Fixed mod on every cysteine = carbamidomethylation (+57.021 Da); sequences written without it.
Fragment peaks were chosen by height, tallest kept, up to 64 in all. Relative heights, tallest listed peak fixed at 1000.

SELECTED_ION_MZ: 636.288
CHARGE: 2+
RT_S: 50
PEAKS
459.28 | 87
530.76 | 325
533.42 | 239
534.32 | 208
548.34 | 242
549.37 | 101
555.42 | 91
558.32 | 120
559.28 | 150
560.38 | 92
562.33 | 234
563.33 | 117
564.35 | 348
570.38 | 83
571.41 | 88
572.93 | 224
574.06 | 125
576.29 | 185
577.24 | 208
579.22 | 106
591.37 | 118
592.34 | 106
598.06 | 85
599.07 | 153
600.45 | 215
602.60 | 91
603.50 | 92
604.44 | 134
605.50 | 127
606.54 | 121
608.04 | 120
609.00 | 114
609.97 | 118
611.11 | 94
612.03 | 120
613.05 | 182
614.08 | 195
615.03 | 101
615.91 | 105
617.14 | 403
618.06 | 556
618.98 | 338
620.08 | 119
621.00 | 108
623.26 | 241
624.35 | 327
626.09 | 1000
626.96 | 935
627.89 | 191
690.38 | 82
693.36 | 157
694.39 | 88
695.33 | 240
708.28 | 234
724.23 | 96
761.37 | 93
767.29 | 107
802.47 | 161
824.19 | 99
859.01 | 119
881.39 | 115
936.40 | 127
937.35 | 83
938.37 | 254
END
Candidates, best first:
1) GFEGGQ[+0.9840]MP[+15.9949]LYR: tentative, 50%
2) GFEGGQ[+0.9840]M[+15.9949]PLYR: tentative, 45%
Localization is not certain.
Observed mass: 1270.561 Da
Explained peaks (best match): 564.35: y4 | 695.33: y5 +M | 881.39: y7 +GQ[+0.9840] | 938.37: y8 +G | 577.24: b6 | 708.28: b7 +M

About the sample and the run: Cells pelleted and boiled in SDS buffer; SDS-PAGE with six gel slices per lane; TCEP reduction, iodoacetamide alkylation, trypsin digestion; label-free HPLC-ESI-MS/MS on an LTQ Orbitrap Velos Pro. Protease: trypsin. These spectra were measured on LTQ Orbitrap Velos. Fragments were measured at unit resolution, so match them within 0.5 m/z.